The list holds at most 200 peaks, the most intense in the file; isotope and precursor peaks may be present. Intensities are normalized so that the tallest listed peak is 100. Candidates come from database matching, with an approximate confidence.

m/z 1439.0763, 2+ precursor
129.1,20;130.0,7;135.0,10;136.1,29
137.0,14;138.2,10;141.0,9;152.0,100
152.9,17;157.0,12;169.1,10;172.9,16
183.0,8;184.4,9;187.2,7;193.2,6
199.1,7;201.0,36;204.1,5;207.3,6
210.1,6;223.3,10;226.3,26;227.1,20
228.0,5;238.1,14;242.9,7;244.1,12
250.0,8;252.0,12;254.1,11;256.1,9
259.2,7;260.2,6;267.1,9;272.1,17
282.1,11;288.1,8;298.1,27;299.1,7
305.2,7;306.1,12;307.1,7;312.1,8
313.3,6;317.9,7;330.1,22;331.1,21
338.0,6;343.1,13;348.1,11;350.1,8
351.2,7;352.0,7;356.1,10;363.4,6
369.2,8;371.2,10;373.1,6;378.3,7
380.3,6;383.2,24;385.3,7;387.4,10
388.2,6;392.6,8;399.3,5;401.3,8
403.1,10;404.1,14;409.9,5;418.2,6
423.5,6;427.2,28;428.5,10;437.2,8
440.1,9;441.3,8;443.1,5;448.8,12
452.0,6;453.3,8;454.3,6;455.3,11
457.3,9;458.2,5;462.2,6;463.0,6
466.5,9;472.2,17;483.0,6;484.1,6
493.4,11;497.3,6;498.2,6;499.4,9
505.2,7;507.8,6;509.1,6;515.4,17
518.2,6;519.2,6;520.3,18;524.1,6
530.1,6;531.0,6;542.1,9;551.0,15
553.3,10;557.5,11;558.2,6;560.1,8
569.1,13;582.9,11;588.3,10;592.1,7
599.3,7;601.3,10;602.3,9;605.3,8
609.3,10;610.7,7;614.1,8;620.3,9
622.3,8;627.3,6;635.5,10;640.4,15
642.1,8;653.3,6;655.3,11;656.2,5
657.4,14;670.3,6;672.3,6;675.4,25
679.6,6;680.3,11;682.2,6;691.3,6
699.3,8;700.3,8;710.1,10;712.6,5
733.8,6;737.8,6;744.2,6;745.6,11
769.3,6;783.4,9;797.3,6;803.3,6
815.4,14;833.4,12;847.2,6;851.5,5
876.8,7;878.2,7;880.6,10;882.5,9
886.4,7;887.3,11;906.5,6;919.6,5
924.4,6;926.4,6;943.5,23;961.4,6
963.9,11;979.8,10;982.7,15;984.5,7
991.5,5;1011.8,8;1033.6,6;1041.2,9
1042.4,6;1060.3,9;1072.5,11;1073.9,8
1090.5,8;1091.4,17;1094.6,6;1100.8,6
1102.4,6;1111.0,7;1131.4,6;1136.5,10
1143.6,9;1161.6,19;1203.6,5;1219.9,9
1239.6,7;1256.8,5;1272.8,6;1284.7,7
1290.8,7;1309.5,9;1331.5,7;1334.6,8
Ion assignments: -
Putative peptide: not identified
Precursor neutral mass: 2876.138 Da

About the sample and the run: The sample comes from Mus musculus. For these measurements the instrument was Orbitrap Fusion Lumos. Low-resolution MS/MS; allow 0.5 m/z on fragment masses.